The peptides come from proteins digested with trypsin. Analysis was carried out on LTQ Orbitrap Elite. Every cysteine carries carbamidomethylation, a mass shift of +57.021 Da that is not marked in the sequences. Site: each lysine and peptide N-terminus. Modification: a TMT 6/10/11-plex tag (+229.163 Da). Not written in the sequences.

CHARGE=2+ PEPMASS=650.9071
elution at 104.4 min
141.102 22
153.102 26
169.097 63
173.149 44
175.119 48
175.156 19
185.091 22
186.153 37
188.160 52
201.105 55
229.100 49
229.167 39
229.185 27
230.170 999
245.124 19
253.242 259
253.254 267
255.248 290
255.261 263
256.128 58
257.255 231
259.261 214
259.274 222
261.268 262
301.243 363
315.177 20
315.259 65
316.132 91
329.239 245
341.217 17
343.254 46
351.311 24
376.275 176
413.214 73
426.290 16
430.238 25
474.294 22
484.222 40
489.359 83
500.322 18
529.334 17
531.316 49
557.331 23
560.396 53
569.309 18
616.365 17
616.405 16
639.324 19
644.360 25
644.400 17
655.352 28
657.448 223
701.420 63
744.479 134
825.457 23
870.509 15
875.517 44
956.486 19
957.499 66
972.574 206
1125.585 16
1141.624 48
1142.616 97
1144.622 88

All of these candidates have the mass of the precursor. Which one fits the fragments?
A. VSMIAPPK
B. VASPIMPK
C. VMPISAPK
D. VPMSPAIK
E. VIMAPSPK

D
Count of matched b and y ions: 3 for A, 3 for B, 5 for C, 11 for D and 4 for E.

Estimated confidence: secure
Peak labels: 376.275: y1, 489.359: y2, 560.396: y3, 657.448: y4, 744.479: y5, 875.517: y6, 972.574: y7, 329.239: b1, 426.290: b2, 557.331: b3, 644.360: b4, 301.243: a1, 529.334: a3, 616.365: a4, 256.128: SPA internal, 316.132: PMS internal, 484.222: PMSPA internal, 230.170: whole tag
Another precursor seems to contribute: IMGIGPAPASR, charge 2, m/z 649.88; its peaks: 175.119: y1, 430.238: y4, 474.294: b2, 531.316: b3, 644.400: b4, 655.352: y7, 701.420: b5, 825.457: y9